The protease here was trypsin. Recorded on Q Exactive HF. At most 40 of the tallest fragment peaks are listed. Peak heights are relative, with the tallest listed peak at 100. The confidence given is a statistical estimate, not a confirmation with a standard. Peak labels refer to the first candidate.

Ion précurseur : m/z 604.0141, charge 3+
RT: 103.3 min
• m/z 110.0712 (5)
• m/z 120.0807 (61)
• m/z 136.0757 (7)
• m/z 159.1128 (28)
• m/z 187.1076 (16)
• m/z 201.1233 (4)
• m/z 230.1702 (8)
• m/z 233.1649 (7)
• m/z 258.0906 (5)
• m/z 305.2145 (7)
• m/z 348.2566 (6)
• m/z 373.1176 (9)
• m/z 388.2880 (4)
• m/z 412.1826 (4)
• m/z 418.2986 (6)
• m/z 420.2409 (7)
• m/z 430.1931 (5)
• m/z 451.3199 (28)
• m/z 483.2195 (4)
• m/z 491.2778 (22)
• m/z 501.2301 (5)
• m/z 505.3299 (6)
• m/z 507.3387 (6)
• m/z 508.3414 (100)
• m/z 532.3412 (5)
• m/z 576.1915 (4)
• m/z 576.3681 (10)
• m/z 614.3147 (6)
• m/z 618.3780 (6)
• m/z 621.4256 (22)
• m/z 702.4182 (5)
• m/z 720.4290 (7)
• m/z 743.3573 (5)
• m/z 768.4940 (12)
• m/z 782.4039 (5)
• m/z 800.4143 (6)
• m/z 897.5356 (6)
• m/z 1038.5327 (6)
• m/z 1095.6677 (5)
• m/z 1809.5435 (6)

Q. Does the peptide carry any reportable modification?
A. Yes, it has a TMTpro tag on K15.

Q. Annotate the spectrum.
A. y1 at 451.3199, y2 at 508.3414, y3 at 621.4256, y4 at 768.4940, y5 at 897.5356, b2 at 187.1076, b9 at 800.4143, b9-H2O at 782.4039, a2 at 159.1128, internal-IS at 201.1233, Imm-F at 120.0807, intact tag at 305.2145

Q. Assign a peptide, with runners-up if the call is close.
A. {"SVISGGLDALEFIGK(tmtpro)": "99%"}

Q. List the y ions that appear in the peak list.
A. y1, y2, y3, y4 and y5.

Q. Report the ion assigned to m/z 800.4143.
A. The signal at m/z 800.4143 is annotated b9: the first 9 residues (SVISGGLDA), charge 1+.